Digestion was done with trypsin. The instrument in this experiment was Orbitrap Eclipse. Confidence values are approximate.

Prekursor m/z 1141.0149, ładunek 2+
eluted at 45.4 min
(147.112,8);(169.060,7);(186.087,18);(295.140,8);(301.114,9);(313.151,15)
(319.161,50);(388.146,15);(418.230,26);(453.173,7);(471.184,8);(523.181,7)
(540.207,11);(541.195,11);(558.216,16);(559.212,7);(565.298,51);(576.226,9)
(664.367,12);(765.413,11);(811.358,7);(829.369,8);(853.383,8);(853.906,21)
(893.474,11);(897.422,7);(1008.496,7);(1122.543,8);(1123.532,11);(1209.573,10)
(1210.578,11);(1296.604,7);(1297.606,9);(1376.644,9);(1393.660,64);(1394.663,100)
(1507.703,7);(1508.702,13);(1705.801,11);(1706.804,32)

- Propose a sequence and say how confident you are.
  1. NADSTSPTNPSSNDQTVFVGDK: 99%

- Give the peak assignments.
  y1 = 147.112, y3 = 319.161, y4 = 418.230, y5 = 565.298, y6 = 664.367, y7 = 765.413, y8 = 893.474, y9 = 1008.496, y10 = 1122.543, y11 = 1209.573, y12 = 1296.604, y13 = 1393.660, y14 = 1507.703, y16 = 1705.801, b2 = 186.087, b3 = 301.114, b4 = 388.146, b6 = 576.226, y13-17 = 1376.644, b2-17 = 169.060, b5-18 = 471.184, b6-18 = 558.216, int. PTN-18 = 295.140, int. PTN = 313.151, y11+i = 1210.578, y12+i = 1297.606, y13+i = 1394.663

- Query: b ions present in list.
  b2, b3, b4 and b6.

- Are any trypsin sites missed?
  None present.

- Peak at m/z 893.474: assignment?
  m/z 893.474: y8, the last 8 residues (QTVFVGDK), charge 1+.